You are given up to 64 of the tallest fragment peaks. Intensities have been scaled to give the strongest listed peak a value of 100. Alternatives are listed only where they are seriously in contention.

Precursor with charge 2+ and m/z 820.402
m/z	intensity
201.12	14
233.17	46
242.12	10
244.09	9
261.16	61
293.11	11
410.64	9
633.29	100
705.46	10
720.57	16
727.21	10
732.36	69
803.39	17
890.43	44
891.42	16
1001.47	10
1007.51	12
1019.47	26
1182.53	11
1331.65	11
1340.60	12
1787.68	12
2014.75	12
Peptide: TWGKSTETM[Oxidation]EVINK (confidence 60%); else another sequence or form (confidence 40%)
Precursor neutral mass: 1638.789 Da
Peak assignments:
261.16  y2
891.42  b8
732.36  y6-17

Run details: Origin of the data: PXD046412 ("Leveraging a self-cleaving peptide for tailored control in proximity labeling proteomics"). Sample source (organism): Homo sapiens. Sample details: material: cells; extract: streptavidin pull-down of biotinylated proteins. Proteolytic enzyme: trypsin. Acquisition instrument: Q Exactive HF. Charge deconvolution was applied to those fragments whose charge was readable.